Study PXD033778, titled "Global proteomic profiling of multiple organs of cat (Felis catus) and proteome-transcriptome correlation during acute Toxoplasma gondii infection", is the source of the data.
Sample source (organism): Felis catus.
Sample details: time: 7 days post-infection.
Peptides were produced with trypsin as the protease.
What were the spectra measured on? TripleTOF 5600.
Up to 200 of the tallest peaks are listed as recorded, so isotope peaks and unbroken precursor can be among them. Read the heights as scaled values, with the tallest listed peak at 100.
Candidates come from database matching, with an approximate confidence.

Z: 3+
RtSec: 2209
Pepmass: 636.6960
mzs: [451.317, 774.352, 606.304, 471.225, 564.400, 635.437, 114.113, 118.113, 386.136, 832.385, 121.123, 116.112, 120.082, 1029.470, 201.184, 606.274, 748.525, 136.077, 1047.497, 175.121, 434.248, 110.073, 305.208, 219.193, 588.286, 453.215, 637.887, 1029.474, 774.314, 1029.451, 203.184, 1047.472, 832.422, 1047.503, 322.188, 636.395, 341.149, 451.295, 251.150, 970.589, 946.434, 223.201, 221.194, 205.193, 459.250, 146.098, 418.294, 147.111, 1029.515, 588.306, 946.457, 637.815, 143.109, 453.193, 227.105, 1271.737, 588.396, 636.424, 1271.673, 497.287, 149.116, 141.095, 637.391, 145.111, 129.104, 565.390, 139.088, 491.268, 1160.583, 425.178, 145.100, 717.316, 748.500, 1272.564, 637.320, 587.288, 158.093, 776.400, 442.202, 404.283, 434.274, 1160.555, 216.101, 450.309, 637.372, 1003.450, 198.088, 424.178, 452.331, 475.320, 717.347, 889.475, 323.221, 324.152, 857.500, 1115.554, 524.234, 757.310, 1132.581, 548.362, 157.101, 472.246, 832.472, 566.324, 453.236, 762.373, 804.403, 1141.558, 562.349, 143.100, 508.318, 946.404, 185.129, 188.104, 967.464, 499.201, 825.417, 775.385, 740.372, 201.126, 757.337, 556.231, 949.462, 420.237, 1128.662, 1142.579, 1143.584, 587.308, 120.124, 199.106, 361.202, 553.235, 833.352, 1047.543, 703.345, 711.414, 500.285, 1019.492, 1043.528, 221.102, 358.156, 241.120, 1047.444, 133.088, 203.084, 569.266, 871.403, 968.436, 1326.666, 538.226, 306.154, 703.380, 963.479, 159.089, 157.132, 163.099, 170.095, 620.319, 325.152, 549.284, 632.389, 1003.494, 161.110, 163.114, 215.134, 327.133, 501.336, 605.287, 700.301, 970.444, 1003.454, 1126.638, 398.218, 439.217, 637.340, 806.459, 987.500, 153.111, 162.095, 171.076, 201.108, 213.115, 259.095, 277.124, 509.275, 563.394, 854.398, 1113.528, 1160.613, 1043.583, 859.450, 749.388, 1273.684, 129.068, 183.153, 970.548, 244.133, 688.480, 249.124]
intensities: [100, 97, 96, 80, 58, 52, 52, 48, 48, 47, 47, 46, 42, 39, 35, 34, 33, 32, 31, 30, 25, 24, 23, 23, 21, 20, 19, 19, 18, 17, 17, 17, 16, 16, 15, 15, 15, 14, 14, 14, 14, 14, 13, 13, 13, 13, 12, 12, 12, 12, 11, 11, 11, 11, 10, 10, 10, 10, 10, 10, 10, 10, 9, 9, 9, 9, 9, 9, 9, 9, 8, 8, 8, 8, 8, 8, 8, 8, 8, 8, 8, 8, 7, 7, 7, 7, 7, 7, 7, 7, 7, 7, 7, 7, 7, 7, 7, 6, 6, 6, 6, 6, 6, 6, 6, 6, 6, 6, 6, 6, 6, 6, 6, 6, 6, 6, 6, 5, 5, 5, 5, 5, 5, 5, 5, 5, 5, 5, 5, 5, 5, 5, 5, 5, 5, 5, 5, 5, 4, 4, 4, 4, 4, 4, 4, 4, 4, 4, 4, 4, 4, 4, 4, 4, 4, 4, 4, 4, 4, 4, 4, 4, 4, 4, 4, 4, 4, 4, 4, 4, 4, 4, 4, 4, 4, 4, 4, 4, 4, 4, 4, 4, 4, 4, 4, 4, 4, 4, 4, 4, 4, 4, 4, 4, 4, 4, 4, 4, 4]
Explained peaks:
- y1, 451.317
- y2, 564.400
- y4, 748.525
- b1, 434.248
- b2, 491.268
- b3, 606.304
- b4, 703.345
- b5, 832.385
- b6, 946.434
- b7, 1047.497
- b8, 1160.583
- b3-H2O, 588.286
- b7-H2O, 1029.474
- b8-H2O, 1142.579
- b10-H2O, 1326.666
- a5, 804.403
- a7, 1019.492
- a8, 1132.581
- tag reporter, 114.113
- tag reporter, 116.112
- tag reporter, 118.113
- tag reporter, 121.123
- b8-H2O M+1, 1143.584
Proposed peptide: (+304.21)-EGDPENTLLALK(+304.21)
Confidence: near certain
Mods: an iTRAQ 8-plex tag on the N-terminus and an iTRAQ 8-plex tag on K12
Elemental formula: C70[13C]14H142N20[15N]2O27
Matched intensity: 29%
Bond coverage: 10 of 11
Protein match: IQ motif containing GTPase activating protein 2 (IQGAP2, A0ABI7Z515)
Position in protein: 364-375
Taxon: Felis catus
Residues the ladder does not order: L9-A10